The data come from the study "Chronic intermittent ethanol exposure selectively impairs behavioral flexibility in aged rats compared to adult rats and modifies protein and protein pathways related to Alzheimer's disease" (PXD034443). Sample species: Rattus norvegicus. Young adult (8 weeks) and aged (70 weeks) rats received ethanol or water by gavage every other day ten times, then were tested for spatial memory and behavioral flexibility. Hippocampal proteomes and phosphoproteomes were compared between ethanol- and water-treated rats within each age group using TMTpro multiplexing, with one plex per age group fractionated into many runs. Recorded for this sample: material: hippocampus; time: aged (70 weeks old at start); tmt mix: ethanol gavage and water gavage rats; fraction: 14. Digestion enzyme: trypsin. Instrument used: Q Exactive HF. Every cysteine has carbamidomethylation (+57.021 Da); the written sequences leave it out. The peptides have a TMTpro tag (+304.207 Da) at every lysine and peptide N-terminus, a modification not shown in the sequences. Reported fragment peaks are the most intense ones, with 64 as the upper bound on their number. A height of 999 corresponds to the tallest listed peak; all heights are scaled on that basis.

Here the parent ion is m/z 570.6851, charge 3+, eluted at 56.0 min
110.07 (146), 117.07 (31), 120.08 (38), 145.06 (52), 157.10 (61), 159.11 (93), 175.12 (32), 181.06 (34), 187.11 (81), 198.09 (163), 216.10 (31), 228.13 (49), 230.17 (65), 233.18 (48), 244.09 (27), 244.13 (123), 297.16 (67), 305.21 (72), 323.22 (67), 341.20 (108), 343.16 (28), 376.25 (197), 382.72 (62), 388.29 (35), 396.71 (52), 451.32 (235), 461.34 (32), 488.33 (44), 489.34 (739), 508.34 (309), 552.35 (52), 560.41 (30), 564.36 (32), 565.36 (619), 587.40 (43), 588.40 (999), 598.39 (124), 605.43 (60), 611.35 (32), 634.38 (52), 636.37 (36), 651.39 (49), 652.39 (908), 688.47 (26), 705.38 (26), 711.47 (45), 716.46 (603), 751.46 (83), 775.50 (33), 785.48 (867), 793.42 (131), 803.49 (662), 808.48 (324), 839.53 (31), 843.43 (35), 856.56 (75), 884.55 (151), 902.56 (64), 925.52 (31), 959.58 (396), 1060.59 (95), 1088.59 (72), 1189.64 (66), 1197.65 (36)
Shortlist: {"AIVQSVGVSGGK": "99%"}
Mods: only the fixed ones
Chemical formula: C63[13C]14H134N16[15N]4O22
Intensity explained: 81%
Bond coverage: 11 of 11
From protein: Apoptosis-inducing factor 1, mitochondrial (Aifm1, Q9JM53)
Position in protein: 366-377
Species: Rattus norvegicus
Observed mass: 1709.033 Da
Termini: one end was not made by the enzyme
Residues whose order the peaks leave open: none
Fragment ions: 451.32 (y1), 508.34 (y2), 565.36 (y3), 652.39 (y4), 751.46 (y5), 808.48 (y6), 376.25 (b1), 489.34 (b2), 588.40 (b3), 716.46 (b4), 803.49 (b5), 902.56 (b6), 959.58 (b7), 634.38 (y4-H2O), 785.48 (b5-H2O), 884.55 (b6-H2O), 461.34 (a2), 560.41 (a3), 688.47 (a4), 775.50 (a5), 117.07 (internal SG-CO), 145.06 (internal SG), 157.10 (internal VG), 159.11 (internal SV-CO), 187.11 (internal SV), 198.09 (internal QS-H2O), 216.10 (internal QS), 228.13 (internal VQ), 244.13 (internal SVG), 305.21 (intact tag)